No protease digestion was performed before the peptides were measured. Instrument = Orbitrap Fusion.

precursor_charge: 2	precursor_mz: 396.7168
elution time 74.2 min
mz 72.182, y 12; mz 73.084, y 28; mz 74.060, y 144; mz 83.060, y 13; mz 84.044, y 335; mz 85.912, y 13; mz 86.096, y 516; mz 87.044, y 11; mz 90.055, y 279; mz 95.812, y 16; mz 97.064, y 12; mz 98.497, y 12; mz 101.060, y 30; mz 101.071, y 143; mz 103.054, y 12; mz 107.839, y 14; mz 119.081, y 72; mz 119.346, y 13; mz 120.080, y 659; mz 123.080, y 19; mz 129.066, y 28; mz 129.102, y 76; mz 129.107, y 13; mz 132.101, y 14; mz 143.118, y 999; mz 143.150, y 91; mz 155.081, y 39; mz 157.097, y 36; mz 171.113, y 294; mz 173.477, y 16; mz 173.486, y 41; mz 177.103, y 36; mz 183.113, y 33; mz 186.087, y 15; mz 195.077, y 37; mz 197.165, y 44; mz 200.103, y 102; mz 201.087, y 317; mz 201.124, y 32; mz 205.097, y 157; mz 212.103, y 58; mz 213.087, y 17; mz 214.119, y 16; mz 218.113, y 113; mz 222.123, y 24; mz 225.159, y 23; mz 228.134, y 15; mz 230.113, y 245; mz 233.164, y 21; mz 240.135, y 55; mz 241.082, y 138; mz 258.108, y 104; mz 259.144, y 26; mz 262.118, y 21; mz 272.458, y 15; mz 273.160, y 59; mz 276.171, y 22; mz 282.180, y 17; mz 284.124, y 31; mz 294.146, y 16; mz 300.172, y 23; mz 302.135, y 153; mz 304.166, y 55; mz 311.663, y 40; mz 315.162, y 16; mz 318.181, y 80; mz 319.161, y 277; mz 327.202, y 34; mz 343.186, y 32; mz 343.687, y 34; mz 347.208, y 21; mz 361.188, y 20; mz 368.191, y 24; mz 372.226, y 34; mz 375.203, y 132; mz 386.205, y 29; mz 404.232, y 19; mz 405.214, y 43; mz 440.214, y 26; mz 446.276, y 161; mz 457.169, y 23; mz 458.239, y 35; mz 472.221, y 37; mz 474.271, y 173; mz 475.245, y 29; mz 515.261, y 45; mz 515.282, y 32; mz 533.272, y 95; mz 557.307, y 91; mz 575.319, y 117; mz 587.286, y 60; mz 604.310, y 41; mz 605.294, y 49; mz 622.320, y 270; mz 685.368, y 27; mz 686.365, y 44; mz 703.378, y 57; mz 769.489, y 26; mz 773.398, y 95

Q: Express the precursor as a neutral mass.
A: Multiplying (m/z − 1.00728) by 2 gives a neutral mass of 791.419 Da.

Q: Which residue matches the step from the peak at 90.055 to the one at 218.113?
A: A residue mass of 128.059, that of glutamine (Q), matches the observed gap of 128.058.

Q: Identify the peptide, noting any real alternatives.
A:
* GLFGVTQA (99%)

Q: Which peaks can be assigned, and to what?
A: 143.118: a(2) | 120.080: immonium F | 86.096: immonium L/I | 84.044: immonium Q-17 | 201.087: y(2)-17 | 171.113: b(2) | 90.055: y(1) | 319.161: y(3) | 622.320: y(6) | 230.113: int. TQ | 474.271: b(5) | 446.276: a(5) | 205.097: int. FG | 302.135: y(3)-17 | 74.060: immonium T | 101.071: immonium Q | 375.203: b(4) | 575.319: b(6) | 218.113: y(2) | 200.103: y(2)-18 | 557.307: b(6)-18 | 318.181: b(3) | 129.102: int. GV-28 | 212.103: int. TQ-18 | 703.378: b(7) | 304.166: int. FGV | 605.294: y(6)-17 | 405.214: int. FGVT | 604.310: y(6)-18 | 177.103: int. FG-28 | 157.097: int. GV | 183.113: int. VT-18 | 201.124: int. VT | 386.205: int. GVTQ | 685.368: b(7)-18 | 300.172: b(3)-18 | 347.208: a(4)

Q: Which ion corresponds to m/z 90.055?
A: m/z 90.055 corresponds to y(1), i.e. the last residue (A), charge 1+.

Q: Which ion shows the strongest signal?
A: m/z 143.118, ion a(2), the first 2 residues (GL), charge 1+, minus CO.

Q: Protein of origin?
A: Nuclear pore complex protein Nup98-Nup96 (NUP98, P52948), residues 317 to 324.